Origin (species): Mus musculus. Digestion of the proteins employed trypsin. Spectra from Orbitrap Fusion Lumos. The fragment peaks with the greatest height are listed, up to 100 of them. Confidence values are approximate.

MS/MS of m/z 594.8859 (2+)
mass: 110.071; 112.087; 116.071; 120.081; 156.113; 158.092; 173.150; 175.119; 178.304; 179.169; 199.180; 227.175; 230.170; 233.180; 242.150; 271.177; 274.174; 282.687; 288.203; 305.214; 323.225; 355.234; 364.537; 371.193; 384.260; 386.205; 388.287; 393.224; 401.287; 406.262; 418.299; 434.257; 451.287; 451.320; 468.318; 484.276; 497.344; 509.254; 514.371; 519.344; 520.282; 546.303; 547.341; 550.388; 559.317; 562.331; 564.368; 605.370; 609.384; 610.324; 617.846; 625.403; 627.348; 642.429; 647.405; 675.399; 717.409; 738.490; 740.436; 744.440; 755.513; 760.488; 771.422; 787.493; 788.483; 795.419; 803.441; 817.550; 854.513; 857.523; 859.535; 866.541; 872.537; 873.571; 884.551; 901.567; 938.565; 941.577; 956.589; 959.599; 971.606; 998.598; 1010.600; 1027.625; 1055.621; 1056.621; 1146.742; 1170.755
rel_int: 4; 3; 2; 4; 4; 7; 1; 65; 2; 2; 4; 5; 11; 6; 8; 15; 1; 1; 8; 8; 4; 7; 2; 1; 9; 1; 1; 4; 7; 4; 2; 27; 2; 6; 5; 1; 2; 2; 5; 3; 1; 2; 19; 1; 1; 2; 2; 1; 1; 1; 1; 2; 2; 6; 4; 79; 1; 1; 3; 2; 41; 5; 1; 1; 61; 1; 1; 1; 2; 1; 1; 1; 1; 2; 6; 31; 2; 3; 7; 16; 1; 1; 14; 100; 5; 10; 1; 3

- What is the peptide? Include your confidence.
  [TMTpro]-EIQILLR
Assignment confidence: 99%
Also possible: none

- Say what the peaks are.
  immonium R-NH3 (112.087) | y1-NH3 (158.092) | y1 (175.119) | internal-IL-CO (199.180) | internal-IL (227.175) | internal-IQ (242.150) | y2-NH3 (271.177) | y2 (288.203) | intact tag (305.214) | internal-IQI (355.234) | y3-NH3 (384.260) | y3 (401.287) | a1 (406.262) | b1 (434.257) | internal-IQIL (468.318) | y4-NH3 (497.344) | y4 (514.371) | a2 (519.344) | b2 (547.341) | y5-NH3 (625.403) | y5 (642.429) | a3 (647.405) | b3 (675.399) | y6-NH3 (738.490) | y6 (755.513) | a4 (760.488) | b4 (788.483) | a5 (873.571) | b5 (901.567)

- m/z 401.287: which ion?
  m/z 401.287, ion y3, the last 3 residues (LLR), charge 1+.